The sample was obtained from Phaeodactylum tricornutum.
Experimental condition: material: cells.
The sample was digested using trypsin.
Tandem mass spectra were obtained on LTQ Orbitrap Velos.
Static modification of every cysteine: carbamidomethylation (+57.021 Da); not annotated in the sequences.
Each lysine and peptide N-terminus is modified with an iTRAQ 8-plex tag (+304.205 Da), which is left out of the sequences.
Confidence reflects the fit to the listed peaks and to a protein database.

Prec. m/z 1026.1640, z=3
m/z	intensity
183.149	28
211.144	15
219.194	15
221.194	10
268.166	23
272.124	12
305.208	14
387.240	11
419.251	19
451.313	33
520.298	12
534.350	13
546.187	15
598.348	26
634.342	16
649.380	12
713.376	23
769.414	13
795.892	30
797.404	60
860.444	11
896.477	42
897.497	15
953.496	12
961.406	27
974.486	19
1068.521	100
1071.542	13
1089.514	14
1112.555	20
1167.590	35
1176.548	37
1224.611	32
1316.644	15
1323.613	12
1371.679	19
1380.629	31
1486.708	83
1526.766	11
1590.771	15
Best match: NTGGYVGDVGFDPLGFSDNFDM[+15.9949]K
Est. probability: 99%
Modified residues: oxidation on M22 | Formula: C123[13C]14H202N32[15N]2O44S | Backbone bonds with an ion: 20 of 22 | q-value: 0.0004 | Source protein: Uncharacterized protein (PTTT1_LOCUS46718, A0A8J9TLJ4) | Residues: 24-46 | Stretches of unproven order: P13-L14
Peak labels: 183.149 [int(PL-CO)]; 211.144 [int(PL)]; 268.166 [int(PLG)]; 272.124 [int(VGD)]; 419.251 [b1]; 451.313 [y1]; 520.298 [b2]; 534.350 [y2-CH4SO]; 598.348 [y2]; 634.342 [b4]; 649.380 [y3-CH4SO]; 713.376 [y3]; 769.414 [a5]; 795.892 [y11 2+]; 797.404 [b5]; 860.444 [y4]; 896.477 [b6]; 953.496 [b7]; 974.486 [y5]; 1068.521 [b8]; 1089.514 [y6]; 1167.590 [b9]; 1176.548 [y7]; 1224.611 [b10]; 1316.644 [y9-CH4SO]; 1323.613 [y8]; 1371.679 [b11]; 1380.629 [y9]; 1486.708 [b12]; 1526.766 [y11-CH4SO]; 1590.771 [y11]